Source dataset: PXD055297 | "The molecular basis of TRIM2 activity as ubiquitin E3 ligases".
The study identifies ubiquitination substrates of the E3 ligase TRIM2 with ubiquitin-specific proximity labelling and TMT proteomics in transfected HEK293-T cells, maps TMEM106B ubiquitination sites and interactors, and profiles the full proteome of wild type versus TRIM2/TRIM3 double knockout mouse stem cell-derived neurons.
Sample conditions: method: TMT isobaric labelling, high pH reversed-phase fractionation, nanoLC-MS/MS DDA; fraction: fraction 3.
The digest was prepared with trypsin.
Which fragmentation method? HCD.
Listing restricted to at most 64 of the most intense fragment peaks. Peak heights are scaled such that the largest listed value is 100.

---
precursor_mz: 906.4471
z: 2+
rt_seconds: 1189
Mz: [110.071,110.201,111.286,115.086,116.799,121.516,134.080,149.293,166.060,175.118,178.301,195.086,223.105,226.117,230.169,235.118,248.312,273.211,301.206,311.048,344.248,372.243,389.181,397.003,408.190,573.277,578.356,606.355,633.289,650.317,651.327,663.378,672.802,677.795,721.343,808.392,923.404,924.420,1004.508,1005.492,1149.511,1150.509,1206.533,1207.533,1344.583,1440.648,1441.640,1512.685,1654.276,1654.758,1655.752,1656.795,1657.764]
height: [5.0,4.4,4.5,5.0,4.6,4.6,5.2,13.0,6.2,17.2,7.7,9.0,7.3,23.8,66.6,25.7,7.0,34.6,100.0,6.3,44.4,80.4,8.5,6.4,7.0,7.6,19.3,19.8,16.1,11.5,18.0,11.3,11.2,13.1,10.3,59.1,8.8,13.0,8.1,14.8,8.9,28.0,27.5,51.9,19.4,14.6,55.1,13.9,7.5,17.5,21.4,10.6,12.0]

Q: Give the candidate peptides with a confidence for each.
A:
1. (+229.16)-AAPHGPEDSAPQYSR - almost certain, 99%

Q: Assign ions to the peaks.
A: 301.206 (b1) | 372.243 (b2) | 230.169 (cleaved tag) | 808.392 (y7) | 344.248 (a2) | 273.211 (a1) | 1206.533 (y11) | 235.118 (int(PH)) | 226.117 (int(PQ)) | 606.355 (b4) | 578.356 (a4) | 175.118 (y1) | 1440.648 (y13) | 650.317 (y5) | 663.378 (b5) | 195.086 (int(HG)) | 1149.511 (y10) | 389.181 (int(PQY)) | 408.190 (y3-NH3) | 110.071 (Imm-H)

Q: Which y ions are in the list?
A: y1, y5, y7, y10, y11 and y13.

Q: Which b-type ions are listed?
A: b1, b2, b4 and b5.